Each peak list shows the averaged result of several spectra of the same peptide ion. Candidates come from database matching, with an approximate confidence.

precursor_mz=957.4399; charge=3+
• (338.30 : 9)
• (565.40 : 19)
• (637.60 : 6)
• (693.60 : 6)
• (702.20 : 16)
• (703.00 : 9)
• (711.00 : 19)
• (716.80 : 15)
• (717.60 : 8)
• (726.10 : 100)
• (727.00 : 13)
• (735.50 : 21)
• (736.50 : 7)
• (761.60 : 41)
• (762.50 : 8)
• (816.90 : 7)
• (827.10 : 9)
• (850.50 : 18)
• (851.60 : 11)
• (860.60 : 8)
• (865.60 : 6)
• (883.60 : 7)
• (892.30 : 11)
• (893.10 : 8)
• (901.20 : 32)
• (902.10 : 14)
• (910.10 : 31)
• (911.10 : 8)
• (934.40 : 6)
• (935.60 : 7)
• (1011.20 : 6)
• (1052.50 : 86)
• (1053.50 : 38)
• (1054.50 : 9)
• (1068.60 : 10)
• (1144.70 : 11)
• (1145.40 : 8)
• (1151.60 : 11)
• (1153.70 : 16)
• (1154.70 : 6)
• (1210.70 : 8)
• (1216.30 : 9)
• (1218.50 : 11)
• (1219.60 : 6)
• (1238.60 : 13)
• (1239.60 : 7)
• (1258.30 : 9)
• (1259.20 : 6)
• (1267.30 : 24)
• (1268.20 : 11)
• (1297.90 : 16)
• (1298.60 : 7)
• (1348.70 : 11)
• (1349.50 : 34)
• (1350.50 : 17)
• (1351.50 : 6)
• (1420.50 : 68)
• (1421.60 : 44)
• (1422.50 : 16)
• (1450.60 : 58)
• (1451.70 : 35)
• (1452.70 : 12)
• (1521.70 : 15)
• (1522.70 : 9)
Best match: FEYSNGHVGNLMAPDSVSDDGLNIYR
Confidence in the match: 99%
Mods: none; Formula: C124H184N34O43S; Source protein: Vitellogenin-1 (VTG1, P87498); Position in protein: 109-134
Peaks accounted for: {"y_13^2": 726.10, "y_9": 1052.50, "b_13": 1420.50, "y_13": 1450.60, "b_13 isotope": 1421.60, "y_14^2": 761.60, "y_9 isotope": 1053.50, "y_13 isotope": 1451.70, "b_12": 1349.50, "b_17-H2O^2": 901.20, "b_17^2": 910.10, "b_24^2": 1267.30, "y_6": 735.50, "y_4": 565.40, "b_13^2": 711.00, "y_7": 850.50, "b_12 isotope": 1350.50, "b_22^2": 1153.70, "y_24^2": 1297.90, "y_14": 1521.70, "y_13-H2O^2": 716.80, "y_11": 1238.60, "y_10": 1151.60, "y_7 isotope": 851.60, "b_22-H2O^2": 1144.70, "b_25^2": 1348.70, "b_11": 1218.50, "b_20^2": 1068.60, "b_24-H2O^2": 1258.30, "y_2": 338.30, "y_15^2": 827.10, "y_14 isotope": 1522.70, "y_23^2": 1216.30, "b_16^2": 860.60, "b_23^2": 1210.70, "y_16^2": 883.60, "y_11 isotope": 1239.60, "y_6 isotope": 736.50, "b_15^2": 816.90, "b_19^2": 1011.20, "b_8": 934.40, "b_11 isotope": 1219.60, "y_24^3": 865.60}

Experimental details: The sample was obtained from Gallus gallus. Precursor fragmentation: CID. The fragment scans are low resolution (about ±0.5 m/z).